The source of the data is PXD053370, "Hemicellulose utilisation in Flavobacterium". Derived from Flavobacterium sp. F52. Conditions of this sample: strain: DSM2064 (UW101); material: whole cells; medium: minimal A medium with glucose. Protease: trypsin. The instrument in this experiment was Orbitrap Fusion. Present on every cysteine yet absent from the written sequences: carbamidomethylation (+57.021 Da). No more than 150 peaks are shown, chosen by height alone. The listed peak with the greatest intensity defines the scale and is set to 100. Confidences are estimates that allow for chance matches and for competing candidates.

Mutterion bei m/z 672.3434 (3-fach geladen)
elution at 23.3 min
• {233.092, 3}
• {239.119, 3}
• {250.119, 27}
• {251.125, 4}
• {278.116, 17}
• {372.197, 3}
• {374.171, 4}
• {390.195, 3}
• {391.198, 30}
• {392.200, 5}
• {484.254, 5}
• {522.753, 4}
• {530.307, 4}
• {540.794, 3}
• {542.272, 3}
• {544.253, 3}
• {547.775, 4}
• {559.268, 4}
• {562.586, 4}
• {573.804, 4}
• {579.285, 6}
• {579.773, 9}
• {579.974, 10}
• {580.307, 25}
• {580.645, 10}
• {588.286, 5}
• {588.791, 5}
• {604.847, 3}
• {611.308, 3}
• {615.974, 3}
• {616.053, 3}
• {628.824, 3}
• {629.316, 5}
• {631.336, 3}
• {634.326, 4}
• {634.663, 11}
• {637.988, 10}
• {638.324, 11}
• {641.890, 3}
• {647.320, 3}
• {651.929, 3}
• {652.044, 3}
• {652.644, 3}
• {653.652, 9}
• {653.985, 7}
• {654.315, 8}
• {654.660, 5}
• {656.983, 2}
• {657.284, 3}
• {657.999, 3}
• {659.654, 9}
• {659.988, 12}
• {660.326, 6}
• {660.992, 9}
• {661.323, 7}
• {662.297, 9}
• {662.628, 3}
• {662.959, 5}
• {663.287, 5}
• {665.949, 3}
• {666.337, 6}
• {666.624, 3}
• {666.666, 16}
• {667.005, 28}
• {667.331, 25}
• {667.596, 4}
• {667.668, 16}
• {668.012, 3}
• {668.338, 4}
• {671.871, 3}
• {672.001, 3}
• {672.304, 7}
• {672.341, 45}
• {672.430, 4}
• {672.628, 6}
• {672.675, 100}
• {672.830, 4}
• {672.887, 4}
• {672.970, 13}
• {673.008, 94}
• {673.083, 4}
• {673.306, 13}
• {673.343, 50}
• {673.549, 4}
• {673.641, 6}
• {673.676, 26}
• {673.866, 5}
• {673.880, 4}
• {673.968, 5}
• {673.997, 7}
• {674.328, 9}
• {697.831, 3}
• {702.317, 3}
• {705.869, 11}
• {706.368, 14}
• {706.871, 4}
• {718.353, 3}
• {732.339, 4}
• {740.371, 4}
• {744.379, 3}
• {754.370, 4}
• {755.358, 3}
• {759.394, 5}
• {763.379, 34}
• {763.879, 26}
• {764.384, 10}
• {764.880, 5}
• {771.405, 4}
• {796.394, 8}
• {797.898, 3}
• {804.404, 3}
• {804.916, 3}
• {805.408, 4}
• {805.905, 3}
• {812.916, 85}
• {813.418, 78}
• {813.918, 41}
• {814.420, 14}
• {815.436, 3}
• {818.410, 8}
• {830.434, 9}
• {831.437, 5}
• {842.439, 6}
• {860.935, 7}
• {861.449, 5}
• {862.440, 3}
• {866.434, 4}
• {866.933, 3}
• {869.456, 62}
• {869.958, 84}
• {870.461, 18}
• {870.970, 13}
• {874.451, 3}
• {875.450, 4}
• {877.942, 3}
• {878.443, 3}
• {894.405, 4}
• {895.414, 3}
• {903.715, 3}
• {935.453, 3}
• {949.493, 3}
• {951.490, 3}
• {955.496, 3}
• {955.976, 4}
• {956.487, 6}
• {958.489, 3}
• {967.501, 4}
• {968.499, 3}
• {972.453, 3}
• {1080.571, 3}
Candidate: NYIVDSDKIHAQIQENK
Estimated confidence: near certain, 99%
Also possible: none
PTMs: none
Calculated monoisotopic mass: 2014.0120 Da
Mass error: -1.8 ppm
Peak labels:
| m/z | ion |
|---|---|
| 672.675 | prec+++ 13C |
| 812.916 | y14++ |
| 869.958 | y15++ 13C |
| 813.418 | y14++ 13C |
| 869.456 | y15++ |
| 672.341 | prec+++ |
| 813.918 | y14++ 13C2 |
| 763.379 | y13++ |
| 391.198 | b3 |
| 667.005 | prec-NH3+++ 13C |
| 250.119 | a2 |
| 763.879 | y13++ 13C |
| 870.461 | y15++ 13C2 |
| 278.116 | b2 |
| 666.666 | prec-NH3+++ |
| 814.420 | y14++ 13C3 |
| 706.368 | y12++ 13C |
| 870.970 | y15++ 13C3 |
| 705.869 | y12++ |
| 764.384 | y13++ 13C2 |
| 579.974 | y15+++ |
| 830.434 | y7 |
| 860.935 | y15-NH3++ |
| 666.337 | prec-H2O+++ |
| 831.437 | y7 13C |
| 392.200 | b3 13C |
| 764.880 | y13++ 13C3 |
| 484.254 | y8++ |
| 759.394 | y6 |
| 706.871 | y12++ 13C2 |
| 967.501 | y8 |
| 251.125 | a2 13C |
| 634.326 | y16+++ |
| 754.370 | y13-H2O++ |
| 740.371 | b13-H2O++ |
| 374.171 | b3-NH3 |
| 935.453 | b8 |
| 631.336 | y5 |
| 877.942 | b15++ |
| 604.847 | y10++ |
| 878.443 | b15++ 13C |
| 628.824 | b11++ |
| 804.404 | b14-H2O++ |
| 390.195 | y3 |
| 949.493 | y8-H2O |
| 1080.571 | y9 |
| 968.499 | y8 13C |
| 540.794 | y9++ |
| 804.916 | b14-NH3++ |